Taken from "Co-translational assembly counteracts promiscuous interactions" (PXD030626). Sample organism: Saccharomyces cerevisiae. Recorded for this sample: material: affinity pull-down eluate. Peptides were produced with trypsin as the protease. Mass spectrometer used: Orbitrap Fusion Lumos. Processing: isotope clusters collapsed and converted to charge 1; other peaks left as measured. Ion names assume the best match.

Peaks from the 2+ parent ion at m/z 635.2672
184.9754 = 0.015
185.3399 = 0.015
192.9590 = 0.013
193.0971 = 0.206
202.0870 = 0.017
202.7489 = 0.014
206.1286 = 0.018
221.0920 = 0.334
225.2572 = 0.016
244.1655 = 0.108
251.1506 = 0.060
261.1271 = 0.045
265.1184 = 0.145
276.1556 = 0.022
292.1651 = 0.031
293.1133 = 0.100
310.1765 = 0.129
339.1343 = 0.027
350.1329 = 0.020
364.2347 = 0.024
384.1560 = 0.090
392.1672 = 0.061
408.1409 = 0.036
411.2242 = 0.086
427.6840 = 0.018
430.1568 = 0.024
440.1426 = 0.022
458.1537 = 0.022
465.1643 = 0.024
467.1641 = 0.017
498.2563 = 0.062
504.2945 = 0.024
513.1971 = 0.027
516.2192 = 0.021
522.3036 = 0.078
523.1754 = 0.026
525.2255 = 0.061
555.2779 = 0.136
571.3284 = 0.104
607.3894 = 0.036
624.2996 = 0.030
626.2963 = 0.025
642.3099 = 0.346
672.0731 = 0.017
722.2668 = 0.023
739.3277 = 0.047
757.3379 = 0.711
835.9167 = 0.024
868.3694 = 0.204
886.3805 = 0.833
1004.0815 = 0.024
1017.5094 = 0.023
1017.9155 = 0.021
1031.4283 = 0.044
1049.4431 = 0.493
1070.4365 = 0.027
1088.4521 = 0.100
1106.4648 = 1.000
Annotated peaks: 310.1765 y2 | 411.2242 y3 | 498.2563 y4 | 555.2779 y5 | 642.3099 y6 | 757.3379 y7 | 886.3805 y8 | 1049.4431 y9 | 525.2255 y9^2+ | 1106.4648 y10 | 221.0920 b2 | 384.1560 b3 | 513.1971 b4 | 292.1651 y2-H2O | 624.2996 y6-H2O | 739.3277 y7-H2O | 868.3694 y8-H2O | 1031.4283 y9-H2O | 516.2192 y9-H2O^2+ | 1088.4521 y10-H2O | 193.0971 a2 | 265.1184 TY internal | 293.1133 YE internal | 350.1329 GYE internal | 408.1409 YED internal | 465.1643 GYED internal
Candidate: YGYEDSGSTYK
Posterior probability: 0.99
Mods: none
Molecular formula: C56H76N12O22
Calculated monoisotopic mass: 1268.5197 Da
Explained intensity: 84%
Bond coverage: 9 of 10
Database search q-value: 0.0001
From protein: Mediator of RNA polymerase II transcription subunit 17 (SRB4, P32569)
Location: 339-349
Measured neutral mass: 1268.520 Da
Residues whose order the peaks leave open: Y10-K11